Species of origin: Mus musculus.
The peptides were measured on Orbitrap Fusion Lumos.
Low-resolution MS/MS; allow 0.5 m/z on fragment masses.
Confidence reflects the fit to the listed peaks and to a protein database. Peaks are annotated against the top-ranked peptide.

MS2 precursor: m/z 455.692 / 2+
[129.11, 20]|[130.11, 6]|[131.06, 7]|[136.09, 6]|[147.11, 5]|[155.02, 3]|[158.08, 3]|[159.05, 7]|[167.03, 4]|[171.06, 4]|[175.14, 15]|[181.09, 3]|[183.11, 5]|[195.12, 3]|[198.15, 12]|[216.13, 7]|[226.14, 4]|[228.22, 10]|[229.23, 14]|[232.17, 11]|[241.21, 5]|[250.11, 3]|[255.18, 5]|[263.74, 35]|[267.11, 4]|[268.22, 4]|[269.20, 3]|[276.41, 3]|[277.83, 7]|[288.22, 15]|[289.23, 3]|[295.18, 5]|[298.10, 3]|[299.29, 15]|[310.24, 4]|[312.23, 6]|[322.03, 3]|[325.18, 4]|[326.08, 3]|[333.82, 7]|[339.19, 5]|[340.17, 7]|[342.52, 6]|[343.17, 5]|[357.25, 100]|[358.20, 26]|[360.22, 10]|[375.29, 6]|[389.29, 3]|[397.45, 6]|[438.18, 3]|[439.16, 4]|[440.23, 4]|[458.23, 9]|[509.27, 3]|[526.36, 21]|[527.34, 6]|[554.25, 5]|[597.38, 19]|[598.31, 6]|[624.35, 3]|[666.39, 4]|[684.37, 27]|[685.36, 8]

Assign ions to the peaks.
mz,ion
175.14,y1 +R
232.17,y2 +G
360.22,y3 +Q
229.23,y4^2 +P
624.35,y5 +S(+79.97)
129.11,b2 +GA
216.13,b3 +S
158.08,y1-17
526.36,y5-98
263.74,y5-98^2
597.38,y6-98
299.29,y6-98^2
684.37,y7-98
198.15,b3-18
527.34,y5-98+i
598.31,y6-98+i
685.36,y7-98+i

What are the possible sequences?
{"GASAS(+79.97)PQGR": "very strong"}

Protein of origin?
Serine/arginine repetitive matrix protein 1 (Srrm1, Q52KI8), residues 721 to 729.